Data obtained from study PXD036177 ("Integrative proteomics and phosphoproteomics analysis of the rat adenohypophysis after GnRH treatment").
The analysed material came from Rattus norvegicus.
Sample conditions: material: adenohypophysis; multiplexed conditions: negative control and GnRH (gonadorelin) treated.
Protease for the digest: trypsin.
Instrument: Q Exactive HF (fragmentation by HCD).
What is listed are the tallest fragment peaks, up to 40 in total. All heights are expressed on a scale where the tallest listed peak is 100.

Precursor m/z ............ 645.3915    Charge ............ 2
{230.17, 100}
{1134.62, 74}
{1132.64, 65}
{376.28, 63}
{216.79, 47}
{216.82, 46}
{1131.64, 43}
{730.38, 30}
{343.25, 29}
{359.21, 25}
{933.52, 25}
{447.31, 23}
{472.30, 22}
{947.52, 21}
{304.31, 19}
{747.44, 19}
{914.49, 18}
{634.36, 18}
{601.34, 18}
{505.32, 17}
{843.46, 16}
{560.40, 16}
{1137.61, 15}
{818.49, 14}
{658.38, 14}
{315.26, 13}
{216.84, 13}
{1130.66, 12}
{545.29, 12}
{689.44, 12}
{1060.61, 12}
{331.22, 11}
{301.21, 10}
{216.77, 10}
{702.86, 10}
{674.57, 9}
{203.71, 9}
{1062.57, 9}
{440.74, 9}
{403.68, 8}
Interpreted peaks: 376.28 y1 +K(+229.16); 447.31 y2 +A; 560.40 y3 +I; 689.44 y4 +E; 818.49 y5 +E; 947.52 y6 +E; 343.25 b1 +(+229.16)-L; 472.30 b2 +E; 601.34 b3 +E; 730.38 b4 +E; 843.46 b5 +I; 914.49 b6 +A; 315.26 a1; 230.17 whole tag
Candidate peptides:
* (+229.16)-LEEEIAK(+229.16) 50%
* (+229.16)-LEEELAK(+229.16) 50%